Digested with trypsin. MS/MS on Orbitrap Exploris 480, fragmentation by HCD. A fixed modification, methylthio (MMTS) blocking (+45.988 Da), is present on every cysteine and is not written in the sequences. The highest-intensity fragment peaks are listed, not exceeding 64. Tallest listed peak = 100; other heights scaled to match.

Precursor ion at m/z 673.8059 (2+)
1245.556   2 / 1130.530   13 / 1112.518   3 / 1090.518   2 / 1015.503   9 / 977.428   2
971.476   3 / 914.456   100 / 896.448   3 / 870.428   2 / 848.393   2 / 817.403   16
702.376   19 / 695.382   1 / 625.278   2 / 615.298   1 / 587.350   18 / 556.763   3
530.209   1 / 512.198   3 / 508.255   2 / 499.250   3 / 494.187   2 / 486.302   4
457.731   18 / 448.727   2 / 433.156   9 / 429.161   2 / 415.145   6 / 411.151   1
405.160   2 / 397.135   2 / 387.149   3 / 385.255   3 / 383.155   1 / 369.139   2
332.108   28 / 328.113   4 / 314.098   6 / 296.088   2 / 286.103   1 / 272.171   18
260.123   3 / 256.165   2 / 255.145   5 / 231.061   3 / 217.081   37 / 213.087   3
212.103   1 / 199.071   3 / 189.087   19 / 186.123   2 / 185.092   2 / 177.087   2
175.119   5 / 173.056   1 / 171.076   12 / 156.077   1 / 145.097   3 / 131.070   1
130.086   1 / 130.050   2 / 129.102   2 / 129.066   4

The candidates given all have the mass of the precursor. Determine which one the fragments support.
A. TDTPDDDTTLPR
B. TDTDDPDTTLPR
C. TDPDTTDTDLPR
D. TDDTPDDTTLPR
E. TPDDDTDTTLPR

Selected: D, TDDTPDDTTLPR.

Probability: 0.99
Fragment ions: y1 (175.119), internal-PD-CO (185.092), a2 (189.087), b2-H2O (199.071), internal-PD (213.087), b2 (217.081), internal-DD (231.061), y2-NH3 (255.145), y2 (272.171), b3-H2O (314.098), internal-PDD (328.113), b3 (332.108), y3 (385.255), a4 (405.160), b4-H2O (415.145), internal-DDTP (429.161), b4 (433.156), y8-H2O²⁺ (448.727), y8²⁺ (457.731), y4 (486.302), y9-H2O²⁺ (499.250), y9²⁺ (508.255), b5-H2O (512.198), b5 (530.209), y10-H2O²⁺ (556.763), y5 (587.350), y6 (702.376), y7 (817.403), y8-H2O (896.448), y8 (914.456), y9 (1015.503), y10-H2O (1112.518), y10 (1130.530), y11 (1245.556)